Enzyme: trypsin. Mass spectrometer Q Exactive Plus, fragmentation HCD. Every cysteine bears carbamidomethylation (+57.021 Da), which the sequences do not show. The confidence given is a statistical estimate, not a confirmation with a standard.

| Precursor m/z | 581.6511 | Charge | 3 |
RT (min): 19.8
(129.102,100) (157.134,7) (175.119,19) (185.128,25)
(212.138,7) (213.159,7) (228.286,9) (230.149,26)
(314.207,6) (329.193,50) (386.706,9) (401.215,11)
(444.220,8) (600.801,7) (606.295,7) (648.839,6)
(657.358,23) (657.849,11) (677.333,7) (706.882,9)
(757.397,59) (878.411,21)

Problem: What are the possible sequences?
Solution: TKTVLVVDDDPTQRR
ID confidence: 99%

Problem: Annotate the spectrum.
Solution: 175.119 = y1+ +R, 329.193 = y5++, 386.706 = y6++ +D, 444.220 = y7++ +D, 600.801 = y10++ +VVD, 706.882 = y12++ +VL, 757.397 = y13++ +T, 230.149 = b2+ +TK, 212.138 = b2-H2O+, 213.159 = internal VL, 314.207 = internal TVL

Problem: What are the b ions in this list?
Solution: b2.

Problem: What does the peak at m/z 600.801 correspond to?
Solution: The peak at m/z 600.801 is assigned to y10++, which represents the last 10 residues (VVDDDPTQRR), charge 2+.

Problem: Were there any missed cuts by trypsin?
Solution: Yes: after K2 and R14 (2 in all).

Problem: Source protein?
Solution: DNA-binding transcriptional regulator NtrC (tacA, A0A0H3CC96), residues 2 to 16.